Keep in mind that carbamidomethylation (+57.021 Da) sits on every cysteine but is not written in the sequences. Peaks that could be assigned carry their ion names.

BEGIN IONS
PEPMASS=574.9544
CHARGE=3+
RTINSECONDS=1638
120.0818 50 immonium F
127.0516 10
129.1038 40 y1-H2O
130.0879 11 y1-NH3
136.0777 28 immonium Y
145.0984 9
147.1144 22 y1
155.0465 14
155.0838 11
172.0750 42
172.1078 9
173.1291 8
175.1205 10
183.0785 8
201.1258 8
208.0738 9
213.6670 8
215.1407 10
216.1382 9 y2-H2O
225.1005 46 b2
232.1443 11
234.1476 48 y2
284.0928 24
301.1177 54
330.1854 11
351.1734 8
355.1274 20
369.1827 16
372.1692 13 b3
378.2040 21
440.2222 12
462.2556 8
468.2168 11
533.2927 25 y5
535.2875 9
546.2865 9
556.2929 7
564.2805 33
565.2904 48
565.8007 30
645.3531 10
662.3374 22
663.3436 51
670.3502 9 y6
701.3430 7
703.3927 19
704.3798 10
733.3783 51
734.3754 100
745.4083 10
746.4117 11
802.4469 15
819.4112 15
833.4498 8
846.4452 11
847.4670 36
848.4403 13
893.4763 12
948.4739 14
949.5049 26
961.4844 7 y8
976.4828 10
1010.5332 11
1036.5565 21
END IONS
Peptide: SHFATAFYQHLADSK
Estimated confidence: 99%
Modifications: none; Monoisotopic mass: 1721.8162 Da; Intensity explained: 24%; Bond coverage: 7 of 14; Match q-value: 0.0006; Protein: Antithrombin-III (SERPINC1, P41361); Location: 89-103; Organism: Bos taurus; Measured neutral mass: 1721.841 Da; Termini: one end was not made by the enzyme

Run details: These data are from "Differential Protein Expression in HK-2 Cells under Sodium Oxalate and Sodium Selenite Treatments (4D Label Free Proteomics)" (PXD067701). The sample was prepared from Homo sapiens. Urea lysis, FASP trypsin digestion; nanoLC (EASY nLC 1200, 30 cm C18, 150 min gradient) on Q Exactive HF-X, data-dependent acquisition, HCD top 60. The sample: strain: HK-2; material: cells. Peptides were generated by digestion with trypsin. Method used for fragmentation: HCD.